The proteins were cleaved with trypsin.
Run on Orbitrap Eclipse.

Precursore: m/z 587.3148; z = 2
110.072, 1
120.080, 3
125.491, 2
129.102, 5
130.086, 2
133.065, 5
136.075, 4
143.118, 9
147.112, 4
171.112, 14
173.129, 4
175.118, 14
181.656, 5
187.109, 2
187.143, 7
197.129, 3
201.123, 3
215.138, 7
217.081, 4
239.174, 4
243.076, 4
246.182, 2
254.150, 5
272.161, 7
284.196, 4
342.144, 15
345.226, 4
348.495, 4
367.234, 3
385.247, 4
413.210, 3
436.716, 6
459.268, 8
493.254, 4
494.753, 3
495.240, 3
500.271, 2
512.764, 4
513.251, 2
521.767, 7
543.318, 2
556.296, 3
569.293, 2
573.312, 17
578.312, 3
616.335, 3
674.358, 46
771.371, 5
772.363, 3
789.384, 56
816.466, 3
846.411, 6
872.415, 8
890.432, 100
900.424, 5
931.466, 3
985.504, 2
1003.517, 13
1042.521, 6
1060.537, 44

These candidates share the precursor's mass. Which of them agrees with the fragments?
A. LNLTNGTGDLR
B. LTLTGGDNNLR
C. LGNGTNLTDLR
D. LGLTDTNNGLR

D, that is, LGLTDTNNGLR. Matching the b and y ions to the spectrum gives 2 for A, 5 for B, 4 for C and 13 for D.

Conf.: secure, 99%
Interpreted peaks: a2 (143.118) | b2 (171.112) | y1 (175.118) | LT-CO internal (187.143) | LT-H2O internal (197.129) | LT internal (215.138) | TD internal (217.081) | GLT-H2O internal (254.150) | GLT internal (272.161) | b3 (284.196) | y3 (345.226) | b4-H2O (367.234) | b4 (385.247) | y8-H2O(2+) (436.716) | y4 (459.268) | y9-H2O(2+) (493.254) | b5 (500.271) | y10-H2O(2+) (521.767) | y5 (573.312) | p-H2O(2+) (578.312) | y6 (674.358) | y7-H2O (771.371) | y7-NH3 (772.363) | y7 (789.384) | y8-H2O (872.415) | y8 (890.432) | y9-H2O (985.504) | y9 (1003.517) | y10-H2O (1042.521) | y10 (1060.537)